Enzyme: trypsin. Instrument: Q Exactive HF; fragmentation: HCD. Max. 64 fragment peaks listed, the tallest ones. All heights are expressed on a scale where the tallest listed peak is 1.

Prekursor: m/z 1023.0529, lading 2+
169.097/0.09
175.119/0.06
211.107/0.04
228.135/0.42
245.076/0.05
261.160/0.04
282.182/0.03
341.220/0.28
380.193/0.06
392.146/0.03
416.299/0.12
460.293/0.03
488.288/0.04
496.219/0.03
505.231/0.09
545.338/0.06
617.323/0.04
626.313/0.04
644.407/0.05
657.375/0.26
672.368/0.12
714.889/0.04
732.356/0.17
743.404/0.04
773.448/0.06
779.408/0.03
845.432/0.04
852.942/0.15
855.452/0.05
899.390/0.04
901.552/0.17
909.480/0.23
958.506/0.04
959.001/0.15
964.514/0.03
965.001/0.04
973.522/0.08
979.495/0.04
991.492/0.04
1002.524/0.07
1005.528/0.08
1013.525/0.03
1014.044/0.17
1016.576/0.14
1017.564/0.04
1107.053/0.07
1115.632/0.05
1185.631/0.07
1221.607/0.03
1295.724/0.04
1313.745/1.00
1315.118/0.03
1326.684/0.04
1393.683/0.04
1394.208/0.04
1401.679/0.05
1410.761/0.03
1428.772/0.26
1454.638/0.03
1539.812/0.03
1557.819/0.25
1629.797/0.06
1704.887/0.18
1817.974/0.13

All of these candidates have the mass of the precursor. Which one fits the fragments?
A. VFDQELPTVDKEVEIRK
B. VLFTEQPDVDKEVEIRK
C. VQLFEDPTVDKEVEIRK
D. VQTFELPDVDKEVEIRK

Option C: VQLFEDPTVDKEVEIRK. Counting the matched b and y ions gives 13 for A, 10 for B, 25 for C and 13 for D.

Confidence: secure, 99%
Fragment annotation: 211.107 = b2-NH3 | 228.135 = b2 | 245.076 = internal ED | 261.160 = internal LF | 341.220 = b3 | 392.146 = internal FED | 416.299 = y3 | 460.293 = a4 | 488.288 = b4 | 505.231 = internal LFED | 545.338 = y4 | 617.323 = b5 | 644.407 = y5 | 657.375 = y11(2+) | 714.889 = y12(2+) | 732.356 = b6 | 773.448 = y6 | 779.408 = y13(2+) | 852.942 = y14(2+) | 901.552 = y7 | 909.480 = y15(2+) | 964.514 = y16-H2O(2+) | 965.001 = y16-NH3(2+) | 973.522 = y16(2+) | 1014.044 = p-H2O(2+) | 1016.576 = y8 | 1115.632 = y9 | 1295.724 = y11-H2O | 1313.745 = y11 | 1401.679 = b12 | 1410.761 = y12-H2O | 1428.772 = y12 | 1539.812 = y13-H2O | 1557.819 = y13 | 1629.797 = b14 | 1704.887 = y14 | 1817.974 = y15